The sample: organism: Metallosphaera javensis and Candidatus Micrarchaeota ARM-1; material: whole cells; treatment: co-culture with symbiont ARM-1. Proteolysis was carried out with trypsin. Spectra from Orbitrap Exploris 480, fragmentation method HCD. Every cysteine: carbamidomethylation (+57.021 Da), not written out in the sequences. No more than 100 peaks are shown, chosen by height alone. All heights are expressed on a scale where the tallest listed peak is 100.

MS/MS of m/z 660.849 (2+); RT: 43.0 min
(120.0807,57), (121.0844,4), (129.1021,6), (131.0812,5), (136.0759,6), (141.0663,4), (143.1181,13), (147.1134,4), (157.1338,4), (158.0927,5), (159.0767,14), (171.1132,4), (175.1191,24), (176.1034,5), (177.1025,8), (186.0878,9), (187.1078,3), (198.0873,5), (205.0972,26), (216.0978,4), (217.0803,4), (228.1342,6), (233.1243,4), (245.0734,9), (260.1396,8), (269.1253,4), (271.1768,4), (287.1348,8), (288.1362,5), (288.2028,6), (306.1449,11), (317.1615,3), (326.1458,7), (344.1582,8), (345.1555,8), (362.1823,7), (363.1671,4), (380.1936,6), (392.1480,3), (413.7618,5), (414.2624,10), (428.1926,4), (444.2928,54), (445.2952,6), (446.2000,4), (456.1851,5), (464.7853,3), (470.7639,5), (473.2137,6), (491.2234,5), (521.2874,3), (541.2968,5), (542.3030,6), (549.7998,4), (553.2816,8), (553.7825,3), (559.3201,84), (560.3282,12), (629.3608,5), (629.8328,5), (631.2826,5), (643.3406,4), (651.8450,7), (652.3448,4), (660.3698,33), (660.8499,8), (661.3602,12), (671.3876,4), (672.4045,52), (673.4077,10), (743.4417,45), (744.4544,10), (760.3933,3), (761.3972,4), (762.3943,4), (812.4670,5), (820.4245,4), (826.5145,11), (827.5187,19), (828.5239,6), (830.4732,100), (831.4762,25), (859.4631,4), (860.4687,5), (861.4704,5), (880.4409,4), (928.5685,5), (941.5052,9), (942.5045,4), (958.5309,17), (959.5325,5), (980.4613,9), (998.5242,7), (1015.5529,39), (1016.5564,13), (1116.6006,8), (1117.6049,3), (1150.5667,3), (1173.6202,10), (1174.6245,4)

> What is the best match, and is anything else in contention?
1. FGTGQSAIDGVLR (secure)

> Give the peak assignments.
imm(F) 120.0807, imm(F) isotope 121.0844, internal-GT-CO 131.0812, internal-GT-H2O 141.0663, y1-NH3 158.0927, internal-GT 159.0767, y1 175.1191, a2 177.1025, internal-GQ 186.0878, internal-QS-H2O 198.0873, b2 205.0972, internal-QS 216.0978, internal-TGQ-H2O 269.1253, y2-NH3 271.1768, internal-TGQ 287.1348, y2 288.2028, b3 306.1449, internal-GTGQ 344.1582, b4-H2O 345.1555, b4 363.1671, y4 444.2928, y4 isotope 445.2952, y9-H2O++ 470.7639, b5-H2O 473.2137, b5 491.2234, y11-H2O++ 549.7998, y5 559.3201, y5 isotope 560.3282, b7-H2O 631.2826, p-H2O++ 651.8450, p-H2O++ isotope 652.3448, p++ 660.8499, y6 672.4045, y6 isotope 673.4077, y7 743.4417, y8-H2O 812.4670, y8 830.4732, y8 isotope 831.4762, y9-NH3 941.5052, y9-NH3 isotope 942.5045, y9 958.5309, y9 isotope 959.5325, y10-NH3 998.5242, y10 1015.5529, y10 isotope 1016.5564, y11 1116.6006, y11 isotope 1117.6049, y12 1173.6202, y12 isotope 1174.6245